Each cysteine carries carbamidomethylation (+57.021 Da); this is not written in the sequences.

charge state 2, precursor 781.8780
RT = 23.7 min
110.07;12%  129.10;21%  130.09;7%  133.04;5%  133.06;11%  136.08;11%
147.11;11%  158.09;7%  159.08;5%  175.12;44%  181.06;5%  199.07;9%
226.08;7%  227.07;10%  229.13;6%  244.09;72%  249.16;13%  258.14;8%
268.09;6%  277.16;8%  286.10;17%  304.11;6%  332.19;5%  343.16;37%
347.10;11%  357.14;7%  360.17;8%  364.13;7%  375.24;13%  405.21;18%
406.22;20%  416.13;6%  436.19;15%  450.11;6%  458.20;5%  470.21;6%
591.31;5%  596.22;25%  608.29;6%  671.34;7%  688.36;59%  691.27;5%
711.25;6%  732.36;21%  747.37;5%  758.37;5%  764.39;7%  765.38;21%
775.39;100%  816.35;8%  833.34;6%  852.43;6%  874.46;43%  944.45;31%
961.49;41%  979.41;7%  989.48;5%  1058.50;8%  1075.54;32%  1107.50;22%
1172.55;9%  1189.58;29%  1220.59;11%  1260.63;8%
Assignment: DQVIYPDGREDQK
Est. probability: 98%
Other candidates: none close
Mods: none; Backbone bonds with an ion: 6 of 12; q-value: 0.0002; Species: Homo sapiens; Measured neutral mass: 1561.741 Da
Fragment annotation: y1 at 147.11, y6 at 732.36, y8 at 944.45, y9 at 1107.50, y10 at 1220.59, b2 at 244.09, b3 at 343.16, y1-H2O at 129.10, y1-NH3 at 130.09, y2-NH3 at 258.14, b2-H2O at 226.08, b2-NH3 at 227.07, Y immonium at 136.08
Another precursor seems to contribute: ESSANNSVSPSESLR, charge 2, m/z 782.37; its peaks: y1 at 175.12, b3 at 304.11, y3 at 375.24, y5 at 591.31, y6 at 688.36, y7 at 775.39, y8 at 874.46, y9 at 961.49, y10 at 1075.54, y11 at 1189.58, y12 at 1260.63

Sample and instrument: The sample is from Homo sapiens. Sample conditions: strain: HEK293T; material: cells; genotype: control vector; treatment: control (empty vector); extract: anti-Flag immunoprecipitation. Enzyme: trypsin. Fragment spectra were generated by HCD and measured on Orbitrap Fusion Lumos.